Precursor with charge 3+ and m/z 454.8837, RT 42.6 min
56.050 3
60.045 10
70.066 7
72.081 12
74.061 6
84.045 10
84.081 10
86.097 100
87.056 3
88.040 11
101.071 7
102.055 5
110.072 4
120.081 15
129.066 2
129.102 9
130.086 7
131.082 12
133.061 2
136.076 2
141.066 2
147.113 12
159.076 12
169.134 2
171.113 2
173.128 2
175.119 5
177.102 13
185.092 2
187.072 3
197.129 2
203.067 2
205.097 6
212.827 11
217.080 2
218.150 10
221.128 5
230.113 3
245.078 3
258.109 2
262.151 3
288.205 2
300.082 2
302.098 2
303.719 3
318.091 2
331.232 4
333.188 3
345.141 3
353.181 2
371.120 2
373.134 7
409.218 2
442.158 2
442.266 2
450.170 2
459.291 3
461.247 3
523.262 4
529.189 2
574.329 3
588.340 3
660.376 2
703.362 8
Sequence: SAADDSLDEQLAK [firm, 99%]
Chemical formula: C55H91N15O25
Matched intensity: 68%
Backbone bonds with an ion: 9 of 12
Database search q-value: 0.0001
Precursor neutral mass: 1361.629 Da
Peak annotations:
- immonium L/I, 86.097
- a2, 131.082
- y1, 147.113
- b2, 159.076
- immonium D, 88.040
- immonium E-H2O, 84.045
- y2, 218.150
- a1, 60.045
- immonium K-NH3, 84.081
- y1-H2O, 129.102
- y6, 703.362
- internal DEQ, 373.134
- immonium Q, 101.071
- y1-NH3, 130.086
- y1²⁺, 74.061
- immonium E, 102.055
- y3, 331.232
- internal DE, 245.078
- b4, 345.141
- y4, 459.291
- internal AD, 187.072
- b3, 230.113
- y5, 588.340
- b6-H2O, 529.189
- internal ADD, 302.098
- y4-NH3, 442.266
- internal DDS, 318.091
- internal EQ, 258.109
- internal DE-CO, 217.080
- b2-H2O, 141.066
- internal DS, 203.067
- b5-H2O, 442.158
- internal DDS-H2O, 300.082

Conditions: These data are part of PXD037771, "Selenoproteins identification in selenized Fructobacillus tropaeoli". The sample was prepared from Fructobacillus tropaeoli. Sample conditions: strain: CRL 2034; material: cell-free extract; medium: MRSf; time: 24 h growth; extract: size-exclusion chromatography selenium peak fraction, trypsin digest. Proteins were subjected to digestion with trypsin. Instrument: Q Exactive HF, HCD.